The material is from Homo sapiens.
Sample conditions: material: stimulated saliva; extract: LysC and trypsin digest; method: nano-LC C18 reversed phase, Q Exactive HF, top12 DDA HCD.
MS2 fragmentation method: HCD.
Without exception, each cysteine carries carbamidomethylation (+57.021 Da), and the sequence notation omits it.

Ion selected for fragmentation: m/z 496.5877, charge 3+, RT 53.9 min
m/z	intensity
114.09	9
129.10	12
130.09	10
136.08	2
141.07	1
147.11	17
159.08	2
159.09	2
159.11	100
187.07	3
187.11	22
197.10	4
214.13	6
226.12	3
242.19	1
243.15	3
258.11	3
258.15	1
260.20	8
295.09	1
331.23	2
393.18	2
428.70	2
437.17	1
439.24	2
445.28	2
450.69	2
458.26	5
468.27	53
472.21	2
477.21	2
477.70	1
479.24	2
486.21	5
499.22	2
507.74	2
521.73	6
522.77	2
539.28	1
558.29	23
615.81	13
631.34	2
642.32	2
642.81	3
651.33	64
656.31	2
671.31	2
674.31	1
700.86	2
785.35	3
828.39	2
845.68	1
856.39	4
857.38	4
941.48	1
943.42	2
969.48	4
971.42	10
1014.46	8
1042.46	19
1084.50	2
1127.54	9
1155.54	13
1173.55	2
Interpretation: SVADAEQRGENALK [very high, 99%]
Mods: none
Monoisotopic mass: 1486.7376 Da
Error: +2.5 ppm
Bond coverage: 11 of 13
Source protein: Keratin, type II cytoskeletal 4 (KRT4, P19013)
Peak labels:
114.09	9	?
129.10	12	y1-H2O
130.09	10	y1-NH3
136.08	2	?
141.07	1	?
147.11	17	y1
159.08	2	int(AD-CO)
159.09	2	?
159.11	100	a2
187.07	3	int(AD)
187.11	22	b2
197.10	4	?
214.13	6	int(RG)
226.12	3	?
242.19	1	y2-H2O
243.15	3	?
258.11	3	int(EQ)
258.15	1	b3
260.20	8	y2
295.09	1	?
331.23	2	y3
393.18	2	?
428.70	2	?
437.17	1	?
439.24	2	?
445.28	2	y4
450.69	2	?
458.26	5	y8(2+)
468.27	53	?
472.21	2	?
477.21	2	?
477.70	1	?
479.24	2	?
486.21	5	?
499.22	2	?
507.74	2	?
521.73	6	?
522.77	2	y9(2+)
539.28	1	?
558.29	23	y10(2+)
615.81	13	y11(2+)
631.34	2	y6
642.32	2	y12-H2O(2+)
642.81	3	y12-NH3(2+)
651.33	64	y12(2+)
656.31	2	?
671.31	2	?
674.31	1	?
700.86	2	y13(2+)
785.35	3	?
828.39	2	?
845.68	1	?
856.39	4	?
857.38	4	?
941.48	1	?
943.42	2	?
969.48	4	?
971.42	10	?
1014.46	8	?
1042.46	19	?
1084.50	2	?
1127.54	9	?
1155.54	13	?
1173.55	2	?